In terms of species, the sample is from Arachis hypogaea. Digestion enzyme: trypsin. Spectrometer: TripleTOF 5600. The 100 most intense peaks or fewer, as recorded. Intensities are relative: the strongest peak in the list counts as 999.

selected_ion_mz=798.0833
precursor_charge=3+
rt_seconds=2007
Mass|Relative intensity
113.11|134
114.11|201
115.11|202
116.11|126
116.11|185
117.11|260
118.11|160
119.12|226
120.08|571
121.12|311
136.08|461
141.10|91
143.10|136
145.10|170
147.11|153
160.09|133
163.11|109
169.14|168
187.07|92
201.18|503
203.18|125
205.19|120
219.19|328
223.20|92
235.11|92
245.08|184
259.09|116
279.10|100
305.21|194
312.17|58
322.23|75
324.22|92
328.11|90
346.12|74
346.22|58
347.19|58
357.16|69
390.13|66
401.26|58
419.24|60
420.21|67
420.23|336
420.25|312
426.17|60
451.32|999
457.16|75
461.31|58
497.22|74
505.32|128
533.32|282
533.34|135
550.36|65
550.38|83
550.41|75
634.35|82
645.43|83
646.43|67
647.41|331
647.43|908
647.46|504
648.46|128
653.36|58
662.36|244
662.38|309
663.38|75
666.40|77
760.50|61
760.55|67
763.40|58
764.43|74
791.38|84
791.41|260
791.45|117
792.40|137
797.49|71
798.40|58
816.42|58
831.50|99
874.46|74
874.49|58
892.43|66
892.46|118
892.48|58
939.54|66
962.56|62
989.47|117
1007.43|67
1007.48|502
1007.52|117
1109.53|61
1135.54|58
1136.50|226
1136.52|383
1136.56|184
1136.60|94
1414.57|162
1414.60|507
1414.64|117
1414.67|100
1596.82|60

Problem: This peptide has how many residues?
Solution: 15 residues.

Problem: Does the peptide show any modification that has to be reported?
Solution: Yes. Modification entry: an iTRAQ 8-plex tag on the N-terminus and an iTRAQ 8-plex tag on K15.

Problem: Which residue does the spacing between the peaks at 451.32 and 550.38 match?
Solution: A residue mass of 99.07, that of valine (V), matches the observed gap of 99.06.

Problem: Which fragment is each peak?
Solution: [(451.32, "y1 +K[iTRAQ8plex]"), (550.38, "y2 +V"), (647.43, "y3 +P"), (324.22, "y3²⁺"), (420.23, "b1 +[iTRAQ8plex]-D"), (533.32, "b2 +I"), (662.36, "b3 +E"), (791.41, "b4 +E"), (892.46, "b5 +T"), (1007.48, "b6 +D"), (1136.52, "b7 +E"), (1414.60, "b9 +YD"), (874.46, "b5-H2O"), (989.47, "b6-H2O"), (505.32, "a2"), (792.40, "parent-NH3³⁺"), (328.11, "internal ETD-H2O"), (346.12, "internal ETD"), (136.08, "immonium Y"), (113.11, "reporter"), (114.11, "reporter"), (115.11, "reporter"), (116.11, "reporter"), (116.11, "reporter"), (117.11, "reporter"), (118.11, "reporter"), (119.12, "reporter"), (121.12, "reporter")]

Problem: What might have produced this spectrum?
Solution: [iTRAQ8plex]-DIEETDEYDFAIPVK[iTRAQ8plex]
Chance of being right: 0.99
Could also be: none